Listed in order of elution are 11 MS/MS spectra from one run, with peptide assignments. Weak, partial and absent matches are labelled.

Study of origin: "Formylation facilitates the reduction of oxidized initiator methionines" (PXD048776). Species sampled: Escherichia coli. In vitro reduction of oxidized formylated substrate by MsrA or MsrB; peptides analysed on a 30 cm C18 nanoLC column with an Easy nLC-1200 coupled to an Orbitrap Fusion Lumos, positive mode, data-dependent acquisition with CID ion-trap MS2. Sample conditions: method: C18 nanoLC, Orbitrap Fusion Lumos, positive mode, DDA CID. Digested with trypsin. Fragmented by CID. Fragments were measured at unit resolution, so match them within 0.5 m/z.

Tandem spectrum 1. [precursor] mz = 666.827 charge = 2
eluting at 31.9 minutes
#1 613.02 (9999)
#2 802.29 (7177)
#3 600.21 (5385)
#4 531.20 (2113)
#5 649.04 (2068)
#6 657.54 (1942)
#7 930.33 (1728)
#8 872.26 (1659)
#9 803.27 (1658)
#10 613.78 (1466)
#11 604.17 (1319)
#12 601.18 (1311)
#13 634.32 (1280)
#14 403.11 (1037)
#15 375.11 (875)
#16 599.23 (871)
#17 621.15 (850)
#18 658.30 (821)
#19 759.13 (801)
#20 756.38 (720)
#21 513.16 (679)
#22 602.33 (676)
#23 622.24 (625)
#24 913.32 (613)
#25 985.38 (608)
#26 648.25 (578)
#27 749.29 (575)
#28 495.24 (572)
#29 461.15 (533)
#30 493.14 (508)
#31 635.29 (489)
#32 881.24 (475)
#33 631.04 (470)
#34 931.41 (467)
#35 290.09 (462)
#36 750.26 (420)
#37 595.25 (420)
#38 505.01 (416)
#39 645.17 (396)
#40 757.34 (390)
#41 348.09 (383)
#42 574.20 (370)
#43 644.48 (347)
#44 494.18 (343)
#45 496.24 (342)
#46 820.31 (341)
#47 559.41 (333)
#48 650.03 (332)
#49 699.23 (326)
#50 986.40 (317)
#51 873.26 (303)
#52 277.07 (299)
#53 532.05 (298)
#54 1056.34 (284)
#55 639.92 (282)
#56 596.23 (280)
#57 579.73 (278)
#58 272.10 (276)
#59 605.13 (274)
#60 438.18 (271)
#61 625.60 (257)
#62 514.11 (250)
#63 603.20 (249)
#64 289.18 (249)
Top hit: SSDIQPAPVAGM(+31.99)K
Conf.: probable, 85%
Alternatives: something unlisted (unlikely, 15%)
Backbone bonds with an ion: 5 of 12 | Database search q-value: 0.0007 | Protein match: Thiol:disulfide interchange protein DsbC (dsbC, P0AEG7) | Location: 36-48 | Species: Escherichia coli
Marked peaks: b3-18 (272.10), b3 (290.09), a4 (375.11), b4 (403.11), y4 (438.18), b5-18 (513.16), b5 (531.20), b5 iso1 (532.05), a6 (600.21), y6 (634.32), y6 iso1 (635.29), prec-18^2 (657.54), b7 (699.23), y8 (802.29), y8 iso1 (803.27), y9-17 (913.32), y9 (930.33), y9 iso1 (931.41)

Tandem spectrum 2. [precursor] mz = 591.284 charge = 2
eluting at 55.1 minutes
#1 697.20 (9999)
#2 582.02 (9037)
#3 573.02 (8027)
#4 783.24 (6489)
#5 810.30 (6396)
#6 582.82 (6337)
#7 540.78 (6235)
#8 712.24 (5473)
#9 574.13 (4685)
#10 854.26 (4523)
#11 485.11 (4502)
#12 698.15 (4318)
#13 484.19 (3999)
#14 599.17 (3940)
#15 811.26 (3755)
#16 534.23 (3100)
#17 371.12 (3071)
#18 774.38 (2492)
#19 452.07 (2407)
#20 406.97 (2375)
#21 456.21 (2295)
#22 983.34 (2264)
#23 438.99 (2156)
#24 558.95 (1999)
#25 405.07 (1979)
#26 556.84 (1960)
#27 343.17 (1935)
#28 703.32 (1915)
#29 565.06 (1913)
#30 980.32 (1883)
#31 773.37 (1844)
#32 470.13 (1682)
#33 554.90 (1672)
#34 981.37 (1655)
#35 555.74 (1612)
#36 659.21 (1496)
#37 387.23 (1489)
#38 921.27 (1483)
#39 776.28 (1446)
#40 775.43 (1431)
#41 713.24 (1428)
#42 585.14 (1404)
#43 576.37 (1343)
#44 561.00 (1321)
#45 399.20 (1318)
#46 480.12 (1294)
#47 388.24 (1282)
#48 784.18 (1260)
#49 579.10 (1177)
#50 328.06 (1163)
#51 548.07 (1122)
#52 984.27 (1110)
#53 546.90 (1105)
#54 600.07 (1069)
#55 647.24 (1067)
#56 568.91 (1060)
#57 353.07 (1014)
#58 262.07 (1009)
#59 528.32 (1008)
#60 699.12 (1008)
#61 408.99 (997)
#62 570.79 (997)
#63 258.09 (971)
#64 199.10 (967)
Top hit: TPEAALNFM(+31.99)R
Conf.: probable, 90%
Alternatives: none
Backbone bonds with an ion: 7 of 9 | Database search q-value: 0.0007 | Protein match: Dipeptidyl carboxypeptidase (dcp, P24171) | Location: 293-302 | Species: Escherichia coli
Marked peaks: b2 (199.10), b3 (328.06), a4 (371.12), b4 (399.20), b5-18 (452.07), b5 (470.13), y3 (485.11), y9^2 (540.78), prec-18^2 (582.02), y4 (599.17), y4 iso1 (600.07), b7 (697.20), b7 iso1 (698.15), y5 (712.24), y5 iso1 (713.24), y6 (783.24), y6 iso1 (784.18), y7 (854.26), y8 (983.34), y8 iso1 (984.27)

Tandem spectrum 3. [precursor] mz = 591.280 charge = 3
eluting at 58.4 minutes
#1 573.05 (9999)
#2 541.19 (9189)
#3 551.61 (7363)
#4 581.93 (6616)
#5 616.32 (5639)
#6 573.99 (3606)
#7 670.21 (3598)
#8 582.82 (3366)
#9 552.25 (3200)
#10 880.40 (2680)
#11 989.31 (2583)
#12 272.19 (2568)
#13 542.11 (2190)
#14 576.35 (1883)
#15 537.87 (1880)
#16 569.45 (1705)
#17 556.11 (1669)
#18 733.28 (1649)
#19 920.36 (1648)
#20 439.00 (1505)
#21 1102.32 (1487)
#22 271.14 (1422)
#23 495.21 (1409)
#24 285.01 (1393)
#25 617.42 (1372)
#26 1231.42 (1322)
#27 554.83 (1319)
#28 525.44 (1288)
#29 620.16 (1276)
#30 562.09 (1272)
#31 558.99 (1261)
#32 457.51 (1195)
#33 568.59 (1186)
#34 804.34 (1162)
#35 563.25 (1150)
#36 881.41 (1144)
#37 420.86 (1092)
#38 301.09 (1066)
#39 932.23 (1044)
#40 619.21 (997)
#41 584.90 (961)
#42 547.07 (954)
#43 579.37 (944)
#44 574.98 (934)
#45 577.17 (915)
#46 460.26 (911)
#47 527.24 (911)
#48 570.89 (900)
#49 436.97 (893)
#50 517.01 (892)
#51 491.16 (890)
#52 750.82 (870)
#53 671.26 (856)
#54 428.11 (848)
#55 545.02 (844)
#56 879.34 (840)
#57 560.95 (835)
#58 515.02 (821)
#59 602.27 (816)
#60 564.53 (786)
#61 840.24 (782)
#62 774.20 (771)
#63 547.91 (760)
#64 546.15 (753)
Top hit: ADQIQW(+31.99)SAGIEPGDPR
Conf.: probable, 85%
Alternatives: something unlisted (unlikely, 15%)
Backbone bonds with an ion: 8 of 15 | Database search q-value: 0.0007 | Protein match: Isocitrate lyase (aceA, P0A9G6) | Location: 131-146 | Species: Escherichia coli
Marked peaks: y5^2 (271.14), y2 (272.19), y8^2 (420.86), b4 (428.11), b9^2 (495.21), y5 (541.19), y5 iso1 (542.11), b10^2 (551.61), b5 (556.11), b11^2 (616.32), y6 (670.21), y6 iso1 (671.26), b14^2 (750.82), b6 (774.20), y8 (840.24), b8 (932.23), b9 (989.31), b11 (1231.42)

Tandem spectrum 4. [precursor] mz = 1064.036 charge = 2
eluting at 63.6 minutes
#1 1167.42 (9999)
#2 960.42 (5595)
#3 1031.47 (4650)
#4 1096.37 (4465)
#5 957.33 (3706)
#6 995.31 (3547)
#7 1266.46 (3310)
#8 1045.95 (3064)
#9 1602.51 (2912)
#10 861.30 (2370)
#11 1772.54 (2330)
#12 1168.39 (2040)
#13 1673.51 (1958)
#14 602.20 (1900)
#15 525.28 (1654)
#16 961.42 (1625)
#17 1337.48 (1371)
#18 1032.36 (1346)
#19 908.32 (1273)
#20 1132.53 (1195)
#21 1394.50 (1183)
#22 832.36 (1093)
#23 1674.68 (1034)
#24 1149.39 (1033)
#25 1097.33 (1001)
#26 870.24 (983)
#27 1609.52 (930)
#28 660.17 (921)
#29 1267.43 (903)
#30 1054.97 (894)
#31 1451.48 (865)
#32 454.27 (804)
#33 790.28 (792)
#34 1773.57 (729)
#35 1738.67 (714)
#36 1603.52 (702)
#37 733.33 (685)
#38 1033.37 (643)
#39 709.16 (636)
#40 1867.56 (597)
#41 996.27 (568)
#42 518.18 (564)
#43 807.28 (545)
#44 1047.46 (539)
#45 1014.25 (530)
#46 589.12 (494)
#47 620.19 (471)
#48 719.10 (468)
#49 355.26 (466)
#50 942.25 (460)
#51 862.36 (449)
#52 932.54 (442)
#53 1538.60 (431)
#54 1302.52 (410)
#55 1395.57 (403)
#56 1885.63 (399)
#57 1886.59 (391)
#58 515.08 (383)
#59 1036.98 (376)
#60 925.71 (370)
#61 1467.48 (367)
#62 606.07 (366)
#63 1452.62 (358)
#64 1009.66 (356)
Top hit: KIIVAC(+47.98)GGAVATSTM(+15.99)AAEEIK
Conf.: probable, 90%
Alternatives: none
Backbone bonds with an ion: 17 of 20 | Protein match: PTS system galactitol-specific EIIB component (gatB, P0A436) | Location: 4-24 | Species: Escherichia coli
Marked peaks: b3 (355.26), b4 (454.27), y4 (518.18), b5 (525.28), y5 (589.12), y6 (660.17), b7 (733.33), b8 (790.28), y7 (807.28), b9 (861.30), b9 iso1 (862.36), b18^2 (870.24), y8 (908.32), b10-18 (942.25), b10 (960.42), b10 iso1 (961.42), y9 (995.31), y9 iso1 (996.27), b11-17 (1014.25), b11 (1031.47), b11 iso1 (1032.36), prec-18^2 (1054.97), y10 (1096.37), y10 iso1 (1097.33), b12 (1132.53), y11-18 (1149.39), y11 (1167.42), y11 iso1 (1168.39), y12 (1266.46), y12 iso1 (1267.43), b14-18 (1302.52), y13 (1337.48), y14 (1394.50), y14 iso1 (1395.57), y15 (1451.48), y15 iso1 (1452.62), b15 (1467.48), b16 (1538.60), y16 (1602.51), y16 iso1 (1603.52), b17 (1609.52), y17 (1673.51), y17 iso1 (1674.68), b18 (1738.67), y18 (1772.54), y18 iso1 (1773.57), y19 (1885.63), y19 iso1 (1886.59)

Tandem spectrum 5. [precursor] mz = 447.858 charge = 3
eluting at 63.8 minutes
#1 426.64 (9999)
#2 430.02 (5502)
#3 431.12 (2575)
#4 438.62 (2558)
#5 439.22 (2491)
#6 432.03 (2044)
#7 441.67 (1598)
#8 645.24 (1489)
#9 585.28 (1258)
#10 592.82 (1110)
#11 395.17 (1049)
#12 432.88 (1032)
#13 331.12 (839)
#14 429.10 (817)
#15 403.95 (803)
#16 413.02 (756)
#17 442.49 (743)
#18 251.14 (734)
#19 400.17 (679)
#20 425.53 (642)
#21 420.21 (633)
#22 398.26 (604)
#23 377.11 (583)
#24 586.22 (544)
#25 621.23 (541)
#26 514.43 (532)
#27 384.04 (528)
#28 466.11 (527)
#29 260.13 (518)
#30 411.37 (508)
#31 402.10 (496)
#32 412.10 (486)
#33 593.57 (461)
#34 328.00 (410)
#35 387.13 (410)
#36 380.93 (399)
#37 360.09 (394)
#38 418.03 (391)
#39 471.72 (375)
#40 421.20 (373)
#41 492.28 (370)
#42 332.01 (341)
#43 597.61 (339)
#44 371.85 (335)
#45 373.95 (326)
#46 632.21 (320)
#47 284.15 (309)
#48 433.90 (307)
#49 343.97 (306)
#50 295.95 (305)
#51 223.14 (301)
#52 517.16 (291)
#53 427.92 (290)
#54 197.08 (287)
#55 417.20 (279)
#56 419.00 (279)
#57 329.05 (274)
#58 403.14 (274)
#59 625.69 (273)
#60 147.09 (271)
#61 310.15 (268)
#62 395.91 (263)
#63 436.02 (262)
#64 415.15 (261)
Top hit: M(+15.99)DHFM(+31.99)DWLAK
Conf.: possible, 40%
Alternatives: something unlisted (possible, 60%)
Marked peaks: y1 (147.09), y3 (331.12), b3 (400.17)

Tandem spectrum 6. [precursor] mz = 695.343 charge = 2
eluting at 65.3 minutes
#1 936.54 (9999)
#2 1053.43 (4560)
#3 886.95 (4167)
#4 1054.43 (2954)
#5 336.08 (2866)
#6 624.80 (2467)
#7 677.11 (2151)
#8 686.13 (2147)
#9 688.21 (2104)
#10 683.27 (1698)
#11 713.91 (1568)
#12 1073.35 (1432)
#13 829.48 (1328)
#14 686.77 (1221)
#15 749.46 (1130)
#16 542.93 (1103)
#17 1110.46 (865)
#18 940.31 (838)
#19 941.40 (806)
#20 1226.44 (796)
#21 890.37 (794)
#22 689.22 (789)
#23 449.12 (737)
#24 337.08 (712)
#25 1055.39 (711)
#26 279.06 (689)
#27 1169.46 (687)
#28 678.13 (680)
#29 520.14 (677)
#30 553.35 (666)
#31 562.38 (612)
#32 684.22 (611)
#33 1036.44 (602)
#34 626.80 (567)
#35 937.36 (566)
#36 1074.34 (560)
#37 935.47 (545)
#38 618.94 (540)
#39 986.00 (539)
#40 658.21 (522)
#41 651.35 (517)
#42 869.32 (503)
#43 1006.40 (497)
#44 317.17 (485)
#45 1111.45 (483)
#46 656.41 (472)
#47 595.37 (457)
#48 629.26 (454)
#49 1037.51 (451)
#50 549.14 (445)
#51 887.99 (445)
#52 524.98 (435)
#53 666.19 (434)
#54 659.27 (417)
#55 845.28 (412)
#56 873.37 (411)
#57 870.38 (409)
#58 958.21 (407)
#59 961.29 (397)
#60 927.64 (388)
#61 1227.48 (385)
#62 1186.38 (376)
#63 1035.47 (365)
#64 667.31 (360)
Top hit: (+26.02)-HGYAFNELDLGK
Conf.: possible, 40%
Alternatives: something unlisted (possible, 60%)
Marked peaks: y3 (317.17), y6-18 (656.41), prec-18^2 (686.13), b7 (845.28), y8 (935.47), b8-18 (940.31), y9 (1006.40), b9 (1073.35), b9 iso1 (1074.34)

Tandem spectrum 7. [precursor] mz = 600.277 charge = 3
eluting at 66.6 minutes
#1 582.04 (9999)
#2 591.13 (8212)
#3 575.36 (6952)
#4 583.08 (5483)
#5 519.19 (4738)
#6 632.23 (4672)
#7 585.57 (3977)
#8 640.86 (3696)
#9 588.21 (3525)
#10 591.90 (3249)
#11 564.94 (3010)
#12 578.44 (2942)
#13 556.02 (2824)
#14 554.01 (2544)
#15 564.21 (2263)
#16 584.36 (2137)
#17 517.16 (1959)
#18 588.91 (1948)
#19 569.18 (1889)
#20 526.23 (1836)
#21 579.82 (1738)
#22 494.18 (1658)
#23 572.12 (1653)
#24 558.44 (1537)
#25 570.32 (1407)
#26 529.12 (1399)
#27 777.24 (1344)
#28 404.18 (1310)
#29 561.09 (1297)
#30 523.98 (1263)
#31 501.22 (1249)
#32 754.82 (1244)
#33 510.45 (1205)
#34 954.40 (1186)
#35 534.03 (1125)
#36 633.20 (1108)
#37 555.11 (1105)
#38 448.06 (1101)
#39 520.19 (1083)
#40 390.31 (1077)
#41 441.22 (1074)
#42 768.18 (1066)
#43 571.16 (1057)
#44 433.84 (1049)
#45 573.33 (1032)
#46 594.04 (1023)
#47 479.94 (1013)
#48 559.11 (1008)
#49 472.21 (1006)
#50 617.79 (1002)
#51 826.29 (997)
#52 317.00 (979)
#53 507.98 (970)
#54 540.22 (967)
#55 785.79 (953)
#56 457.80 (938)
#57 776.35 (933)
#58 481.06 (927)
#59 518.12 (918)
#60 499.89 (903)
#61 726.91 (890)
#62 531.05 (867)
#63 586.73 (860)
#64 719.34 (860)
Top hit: not identified

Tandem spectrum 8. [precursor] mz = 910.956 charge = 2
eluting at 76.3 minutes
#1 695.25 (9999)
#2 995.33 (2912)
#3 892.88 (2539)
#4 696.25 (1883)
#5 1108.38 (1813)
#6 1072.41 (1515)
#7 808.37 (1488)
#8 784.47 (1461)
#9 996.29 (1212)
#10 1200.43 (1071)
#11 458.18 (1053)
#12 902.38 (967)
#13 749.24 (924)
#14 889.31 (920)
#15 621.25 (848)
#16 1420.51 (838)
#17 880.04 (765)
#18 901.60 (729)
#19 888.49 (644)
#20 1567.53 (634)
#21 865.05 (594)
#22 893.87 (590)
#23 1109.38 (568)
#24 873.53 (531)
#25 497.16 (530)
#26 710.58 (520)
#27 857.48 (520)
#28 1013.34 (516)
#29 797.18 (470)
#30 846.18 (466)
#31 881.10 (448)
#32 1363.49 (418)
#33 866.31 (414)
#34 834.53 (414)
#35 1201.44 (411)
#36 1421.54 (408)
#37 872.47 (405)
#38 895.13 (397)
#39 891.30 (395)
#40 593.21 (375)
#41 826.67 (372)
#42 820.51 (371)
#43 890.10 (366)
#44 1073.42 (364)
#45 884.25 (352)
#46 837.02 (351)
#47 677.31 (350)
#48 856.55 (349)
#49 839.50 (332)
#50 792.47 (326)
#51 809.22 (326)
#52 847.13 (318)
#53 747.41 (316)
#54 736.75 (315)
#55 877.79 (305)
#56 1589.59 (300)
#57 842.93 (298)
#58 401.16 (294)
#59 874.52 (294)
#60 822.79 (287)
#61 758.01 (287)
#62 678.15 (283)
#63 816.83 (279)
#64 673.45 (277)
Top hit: (+26.02)-NIFGYQYTIPTHQGR
Conf.: probable, 85%
Alternatives: something unlisted (unlikely, 15%)
Backbone bonds with an ion: 9 of 14 | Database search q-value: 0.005 | Protein match: Tryptophanase (tnaA, Q8XB34) | Location: 89-103 | Species: Escherichia coli
Marked peaks: b3 (401.16), b4 (458.18), y4 (497.16), a5 (593.21), b5 (621.25), y6-18 (677.31), y6 (695.25), y6 iso1 (696.25), b6 (749.24), y13^2 (784.47), y7 (808.37), y7 iso1 (809.22), y8-18 (891.30), b8-18 (995.33), b8-18 iso1 (996.29), b8 (1013.34), y9 (1072.41), y9 iso1 (1073.42), b9-18 (1108.38), y10 (1200.43), y10 iso1 (1201.44), y11 (1363.49), y12 (1420.51), y12 iso1 (1421.54), b13 (1589.59)

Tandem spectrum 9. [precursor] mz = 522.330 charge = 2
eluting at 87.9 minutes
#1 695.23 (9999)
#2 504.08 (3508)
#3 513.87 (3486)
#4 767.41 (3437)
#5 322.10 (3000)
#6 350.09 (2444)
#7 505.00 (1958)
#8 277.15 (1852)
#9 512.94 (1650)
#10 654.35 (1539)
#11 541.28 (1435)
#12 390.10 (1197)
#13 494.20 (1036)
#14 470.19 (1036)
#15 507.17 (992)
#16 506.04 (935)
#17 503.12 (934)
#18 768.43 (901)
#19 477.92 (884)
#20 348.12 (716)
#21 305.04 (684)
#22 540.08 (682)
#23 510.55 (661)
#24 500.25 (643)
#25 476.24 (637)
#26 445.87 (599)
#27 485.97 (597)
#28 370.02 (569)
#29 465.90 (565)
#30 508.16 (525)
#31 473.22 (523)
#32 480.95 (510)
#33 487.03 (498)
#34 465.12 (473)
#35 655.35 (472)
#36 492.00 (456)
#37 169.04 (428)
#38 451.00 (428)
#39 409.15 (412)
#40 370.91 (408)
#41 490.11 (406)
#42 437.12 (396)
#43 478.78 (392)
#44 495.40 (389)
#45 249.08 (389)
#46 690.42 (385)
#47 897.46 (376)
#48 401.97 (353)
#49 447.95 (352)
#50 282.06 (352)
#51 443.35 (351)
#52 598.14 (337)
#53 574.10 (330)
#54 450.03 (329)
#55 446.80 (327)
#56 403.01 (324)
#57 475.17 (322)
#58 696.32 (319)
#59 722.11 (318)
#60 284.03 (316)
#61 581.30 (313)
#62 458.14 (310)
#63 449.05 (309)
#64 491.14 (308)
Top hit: LM(+31.99)LLAPIIK
Conf.: probable, 90%
Alternatives: none
Backbone bonds with an ion: 5 of 8 | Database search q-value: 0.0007 | Protein match: UvrABC system protein A (uvrA, Q8X5U9) | Location: 148-156 | Species: Escherichia coli
Marked peaks: a2 (249.08), b2 (277.15), b3 (390.10), y4 (470.19), a4 (475.17), b4 (503.12), y5 (541.28), y6 (654.35), y6 iso1 (655.35), y7 (767.41), y7 iso1 (768.43), b8 (897.46)

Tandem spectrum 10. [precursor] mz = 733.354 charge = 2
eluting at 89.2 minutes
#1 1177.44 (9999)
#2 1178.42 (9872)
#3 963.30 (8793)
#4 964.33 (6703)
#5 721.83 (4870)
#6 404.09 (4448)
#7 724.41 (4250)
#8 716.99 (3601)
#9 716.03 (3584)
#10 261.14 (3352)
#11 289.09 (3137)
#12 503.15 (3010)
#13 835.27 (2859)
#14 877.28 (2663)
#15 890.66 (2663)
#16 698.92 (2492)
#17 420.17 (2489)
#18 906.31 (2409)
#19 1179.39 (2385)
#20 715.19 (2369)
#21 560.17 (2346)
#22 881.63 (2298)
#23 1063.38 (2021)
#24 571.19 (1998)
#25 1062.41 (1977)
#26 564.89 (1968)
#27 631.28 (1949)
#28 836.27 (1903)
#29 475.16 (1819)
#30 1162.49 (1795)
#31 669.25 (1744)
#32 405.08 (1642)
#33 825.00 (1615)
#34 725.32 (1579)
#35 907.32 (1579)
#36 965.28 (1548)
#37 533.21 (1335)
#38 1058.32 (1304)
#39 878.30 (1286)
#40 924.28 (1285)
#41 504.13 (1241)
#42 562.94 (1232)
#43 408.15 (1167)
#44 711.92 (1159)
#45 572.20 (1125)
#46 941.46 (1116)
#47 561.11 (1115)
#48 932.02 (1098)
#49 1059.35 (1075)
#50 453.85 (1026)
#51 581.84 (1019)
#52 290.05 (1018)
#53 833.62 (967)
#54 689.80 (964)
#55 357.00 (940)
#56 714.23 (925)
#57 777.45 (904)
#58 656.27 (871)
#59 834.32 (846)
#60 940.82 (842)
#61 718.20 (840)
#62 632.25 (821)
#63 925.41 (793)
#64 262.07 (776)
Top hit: (+26.02)-YVDVGATYYFNK
Conf.: probable, 85%
Alternatives: something unlisted (unlikely, 15%)
Backbone bonds with an ion: 7 of 11 | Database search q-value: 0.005 | Protein match: Outer membrane porin C (ompC, Q8XE41) | Location: 318-329 | Species: Escherichia coli
Marked peaks: y2 or a2 (261.14), b2 (289.09), b3 (404.09), b3 iso1 (405.08), y3 (408.15), y7^2 (453.85), a4 (475.16), b4 (503.15), b4 iso1 (504.13), b5 (560.17), b5 iso1 (561.11), y4 (571.19), b6 (631.28), b6 iso1 (632.25), b7-18 (714.23), prec-18^2 (724.41), y6 (835.27), y6 iso1 (836.27), b8-18 (877.28), b8-18 iso1 (878.30), y7 (906.31), y7 iso1 (907.32), y8 (963.30), y8 iso1 (964.33), b9 (1058.32), b9 iso1 (1059.35), y9 (1062.41), y10 (1177.44)

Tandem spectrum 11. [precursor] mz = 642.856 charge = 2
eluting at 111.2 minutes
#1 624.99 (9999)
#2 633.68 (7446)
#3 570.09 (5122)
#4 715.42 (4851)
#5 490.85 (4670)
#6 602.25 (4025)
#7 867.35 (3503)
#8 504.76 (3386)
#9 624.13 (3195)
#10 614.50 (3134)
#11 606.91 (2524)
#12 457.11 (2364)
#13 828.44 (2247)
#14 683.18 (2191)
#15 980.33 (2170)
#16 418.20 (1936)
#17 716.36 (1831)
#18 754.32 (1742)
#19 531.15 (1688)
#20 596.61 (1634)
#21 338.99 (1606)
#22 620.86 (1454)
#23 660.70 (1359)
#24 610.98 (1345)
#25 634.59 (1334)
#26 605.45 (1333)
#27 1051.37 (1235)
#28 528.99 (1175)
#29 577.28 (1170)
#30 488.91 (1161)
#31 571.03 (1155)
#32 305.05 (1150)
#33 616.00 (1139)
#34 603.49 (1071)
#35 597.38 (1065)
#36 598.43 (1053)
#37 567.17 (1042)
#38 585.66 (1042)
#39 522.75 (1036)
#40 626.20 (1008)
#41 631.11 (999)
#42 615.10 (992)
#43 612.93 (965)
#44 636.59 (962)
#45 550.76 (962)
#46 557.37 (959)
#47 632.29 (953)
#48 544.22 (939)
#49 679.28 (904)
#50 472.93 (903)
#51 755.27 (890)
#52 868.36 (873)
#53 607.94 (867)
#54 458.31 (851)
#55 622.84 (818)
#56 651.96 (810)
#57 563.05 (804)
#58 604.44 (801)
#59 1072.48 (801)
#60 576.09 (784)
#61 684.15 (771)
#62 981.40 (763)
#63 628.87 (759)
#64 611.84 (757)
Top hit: (+26.02)-DADELLAILASK
Conf.: probable, 90%
Alternatives: none
Backbone bonds with an ion: 8 of 11 | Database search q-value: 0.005 | Protein match: Trehalose-6-phosphate hydrolase (treC, P28904) | Location: 397-408 | Species: Escherichia coli
Marked peaks: y3 (305.05), y4 (418.20), b4 (457.11), b4 iso1 (458.31), y5 (531.15), b5 (570.09), b5 iso1 (571.03), y6 (602.25), prec-18^2 (633.68), b6 (683.18), b6 iso1 (684.15), y7 (715.42), y7 iso1 (716.36), b7 (754.32), b7 iso1 (755.27), y8 (828.44), b8 (867.35), b8 iso1 (868.36), b10 (1051.37), y10 (1072.48)